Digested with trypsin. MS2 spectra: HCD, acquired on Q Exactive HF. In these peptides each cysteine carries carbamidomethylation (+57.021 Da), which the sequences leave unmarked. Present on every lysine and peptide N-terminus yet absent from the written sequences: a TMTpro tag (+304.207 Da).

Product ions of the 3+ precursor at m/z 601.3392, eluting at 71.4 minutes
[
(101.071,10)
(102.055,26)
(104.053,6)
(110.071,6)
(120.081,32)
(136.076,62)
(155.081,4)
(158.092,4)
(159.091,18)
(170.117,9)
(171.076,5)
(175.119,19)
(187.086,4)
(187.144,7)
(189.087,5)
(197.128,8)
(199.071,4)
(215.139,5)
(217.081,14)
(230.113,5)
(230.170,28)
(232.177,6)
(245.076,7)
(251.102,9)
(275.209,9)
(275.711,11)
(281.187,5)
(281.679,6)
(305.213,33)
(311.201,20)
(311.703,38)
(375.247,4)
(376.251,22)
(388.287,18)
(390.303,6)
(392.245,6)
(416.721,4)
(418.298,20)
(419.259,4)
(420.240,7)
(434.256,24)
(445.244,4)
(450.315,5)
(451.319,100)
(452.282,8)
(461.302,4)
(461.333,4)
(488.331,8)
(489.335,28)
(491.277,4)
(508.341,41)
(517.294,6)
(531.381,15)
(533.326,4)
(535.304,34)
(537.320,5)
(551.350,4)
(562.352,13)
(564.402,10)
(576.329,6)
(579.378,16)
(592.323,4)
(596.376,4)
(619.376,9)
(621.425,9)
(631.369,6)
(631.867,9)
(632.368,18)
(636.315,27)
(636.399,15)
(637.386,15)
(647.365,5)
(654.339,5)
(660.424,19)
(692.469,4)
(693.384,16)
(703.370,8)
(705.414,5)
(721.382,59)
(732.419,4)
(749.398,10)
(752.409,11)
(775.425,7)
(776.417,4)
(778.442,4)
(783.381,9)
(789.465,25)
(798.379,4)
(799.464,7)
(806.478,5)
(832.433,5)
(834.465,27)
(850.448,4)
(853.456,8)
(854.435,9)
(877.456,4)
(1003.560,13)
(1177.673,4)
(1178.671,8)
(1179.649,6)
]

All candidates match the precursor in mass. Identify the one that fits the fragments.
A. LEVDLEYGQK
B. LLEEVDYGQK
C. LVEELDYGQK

Candidate B. For the b and y ions, the match counts are 6 for A, 9 for B and 6 for C.

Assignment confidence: very likely, 90%
Peak annotations: 451.32 y1 | 579.38 y2 | 636.40 y3 | 799.46 y4 | 418.30 b1 | 531.38 b2 | 660.42 b3 | 789.47 b4 | 1003.56 b6 | 562.35 y2-NH3 | 281.68 y2-NH3++ | 619.38 y3-NH3 | 390.30 a1 | 101.07 Q immonium | 102.06 E immonium | 136.08 Y immonium | 305.21 tag ion